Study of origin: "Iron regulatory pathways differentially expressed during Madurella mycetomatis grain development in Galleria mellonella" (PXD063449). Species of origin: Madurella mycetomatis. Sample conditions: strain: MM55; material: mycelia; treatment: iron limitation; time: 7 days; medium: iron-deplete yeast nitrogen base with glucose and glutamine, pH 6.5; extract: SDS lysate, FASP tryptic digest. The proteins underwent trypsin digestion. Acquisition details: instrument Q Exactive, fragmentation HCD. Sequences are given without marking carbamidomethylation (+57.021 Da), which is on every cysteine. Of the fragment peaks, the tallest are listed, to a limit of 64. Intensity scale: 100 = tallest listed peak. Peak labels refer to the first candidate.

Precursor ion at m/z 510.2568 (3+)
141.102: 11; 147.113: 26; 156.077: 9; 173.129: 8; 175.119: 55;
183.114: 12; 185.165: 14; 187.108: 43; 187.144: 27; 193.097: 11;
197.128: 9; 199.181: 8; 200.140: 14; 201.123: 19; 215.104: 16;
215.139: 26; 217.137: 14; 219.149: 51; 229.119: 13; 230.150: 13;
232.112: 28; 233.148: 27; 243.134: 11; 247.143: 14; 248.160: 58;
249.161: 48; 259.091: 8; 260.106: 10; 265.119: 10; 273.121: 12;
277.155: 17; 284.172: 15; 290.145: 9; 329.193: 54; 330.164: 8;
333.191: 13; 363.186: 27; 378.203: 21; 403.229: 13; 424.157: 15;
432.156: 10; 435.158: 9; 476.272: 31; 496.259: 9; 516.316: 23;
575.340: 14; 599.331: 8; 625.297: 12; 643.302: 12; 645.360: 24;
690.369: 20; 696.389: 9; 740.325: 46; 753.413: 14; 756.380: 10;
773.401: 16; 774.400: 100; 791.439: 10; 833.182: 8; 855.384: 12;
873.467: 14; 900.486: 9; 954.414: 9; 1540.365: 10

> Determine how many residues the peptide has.
Residues: 13.

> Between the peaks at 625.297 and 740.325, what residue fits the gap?
With a residue mass of 115.027, aspartate (D) matches the gap of 115.028.

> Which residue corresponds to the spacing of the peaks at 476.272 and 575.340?
Observed 99.068, residue mass 99.068, matched to valine (V).

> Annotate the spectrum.
y1 +K = 147.113; y2 +T = 248.160; y3 +D = 363.186; y4 +L = 476.272; y5 +V = 575.340; y6 +D = 690.369; b3 +KFG = 333.191; b4 +Y = 496.259; b5 +E = 625.297; b6 +D = 740.325; b8 +VD = 954.414; y2-H2O = 230.150; LDT internal = 330.164

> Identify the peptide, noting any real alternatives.
KFGYEDVDVLDTK
Assignment confidence: very strong, 99%
Apparently also in the isolation window: FVEELIDR/2 at m/z 510.77, with y1 = 175.119; b2 = 247.143; y2 = 290.145; y3 = 403.229; y4 = 516.316; y5 = 645.360; y6 = 774.400; y7 = 873.467